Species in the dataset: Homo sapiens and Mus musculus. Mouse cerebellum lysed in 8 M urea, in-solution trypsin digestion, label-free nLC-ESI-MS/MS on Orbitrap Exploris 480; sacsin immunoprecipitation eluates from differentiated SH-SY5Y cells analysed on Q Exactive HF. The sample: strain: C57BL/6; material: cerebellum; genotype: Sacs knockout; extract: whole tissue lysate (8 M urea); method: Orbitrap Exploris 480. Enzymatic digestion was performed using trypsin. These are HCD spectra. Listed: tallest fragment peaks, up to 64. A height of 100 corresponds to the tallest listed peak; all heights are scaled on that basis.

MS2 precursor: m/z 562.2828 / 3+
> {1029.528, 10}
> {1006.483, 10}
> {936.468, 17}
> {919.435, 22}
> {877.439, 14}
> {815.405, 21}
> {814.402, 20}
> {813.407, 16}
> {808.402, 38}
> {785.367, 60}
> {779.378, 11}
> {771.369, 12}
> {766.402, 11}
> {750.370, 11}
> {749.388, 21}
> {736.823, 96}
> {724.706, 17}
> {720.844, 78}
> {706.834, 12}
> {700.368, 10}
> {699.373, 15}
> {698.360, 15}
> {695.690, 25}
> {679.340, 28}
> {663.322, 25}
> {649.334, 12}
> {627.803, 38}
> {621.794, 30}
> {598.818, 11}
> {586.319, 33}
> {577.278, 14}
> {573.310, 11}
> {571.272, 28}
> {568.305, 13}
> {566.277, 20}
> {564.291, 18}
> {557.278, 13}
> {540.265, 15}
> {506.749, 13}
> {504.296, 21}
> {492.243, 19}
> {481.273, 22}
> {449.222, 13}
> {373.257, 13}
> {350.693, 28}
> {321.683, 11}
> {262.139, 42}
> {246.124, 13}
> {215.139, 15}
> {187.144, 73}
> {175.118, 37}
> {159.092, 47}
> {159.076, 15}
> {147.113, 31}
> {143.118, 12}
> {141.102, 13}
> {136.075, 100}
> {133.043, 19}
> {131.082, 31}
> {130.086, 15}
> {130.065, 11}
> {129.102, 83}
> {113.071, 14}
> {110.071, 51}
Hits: {"KGIEGTYQELC[Carbamidomethyl]MKK": 0.99}
Modifications: carbamidomethylation on C11
Error: -3.5 ppm
Bonds covered: 7 of 13
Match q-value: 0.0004
Source protein: Long-chain-fatty-acid--CoA ligase 6 (Acsl6, Q91WC3)
Protein positions: 615-628
Protein's organism: Mus musculus
Precursor neutral mass: 1683.827 Da
Order not shown by the fragments: K1-G2, I3-T6, C11-K13
Peak labels: {"y1-18": 129.102, "y1-17": 130.086, "immonium C(cam)": 133.043, "immonium Y": 136.075, "b3-18(2+)": 141.102, "y1": 147.113, "y4": 566.277, "b6-18": 568.305, "b6": 586.319, "b7": 749.388, "y12(2+)": 750.370, "y6": 808.402, "b8": 877.439, "y7-17": 919.435, "y7": 936.468, "b9": 1006.483}